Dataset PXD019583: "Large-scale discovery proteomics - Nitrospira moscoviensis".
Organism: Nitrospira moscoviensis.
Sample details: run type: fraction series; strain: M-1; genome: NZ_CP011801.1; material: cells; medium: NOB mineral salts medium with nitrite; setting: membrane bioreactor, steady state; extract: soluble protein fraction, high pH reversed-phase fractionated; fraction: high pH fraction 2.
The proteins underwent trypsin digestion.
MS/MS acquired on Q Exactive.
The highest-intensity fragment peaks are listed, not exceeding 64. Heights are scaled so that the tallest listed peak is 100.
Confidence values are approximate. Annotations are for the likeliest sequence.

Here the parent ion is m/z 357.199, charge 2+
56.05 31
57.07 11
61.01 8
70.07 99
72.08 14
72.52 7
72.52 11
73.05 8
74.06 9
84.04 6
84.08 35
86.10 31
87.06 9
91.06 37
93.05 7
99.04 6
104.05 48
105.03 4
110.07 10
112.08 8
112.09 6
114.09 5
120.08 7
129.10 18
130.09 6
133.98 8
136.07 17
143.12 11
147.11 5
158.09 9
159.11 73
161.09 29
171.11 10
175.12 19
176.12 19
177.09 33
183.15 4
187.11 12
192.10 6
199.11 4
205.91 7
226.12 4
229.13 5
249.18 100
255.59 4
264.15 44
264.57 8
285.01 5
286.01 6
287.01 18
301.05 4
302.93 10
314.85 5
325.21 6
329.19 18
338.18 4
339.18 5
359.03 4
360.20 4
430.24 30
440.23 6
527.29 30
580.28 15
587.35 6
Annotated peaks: 70.07 imm(P), 72.08 imm(V), 74.06 imm(T), 112.09 imm(R-NH3), 158.09 y1-NH3, 159.11 a2, 175.12 y1, 187.11 b2, 264.15 y5(2+), 329.19 y3, 430.24 y4, 527.29 y5
ID: SVPTGPR
P(correct): 85%
Could also be: none
PTMs: none; Formula: C30H52N10O10; Share of listed intensity explained: 35%; Bond coverage: 4 of 6; Protein match: Porphobilinogen deaminase (hemC, A0A0K2GB73); Protein positions: 2-8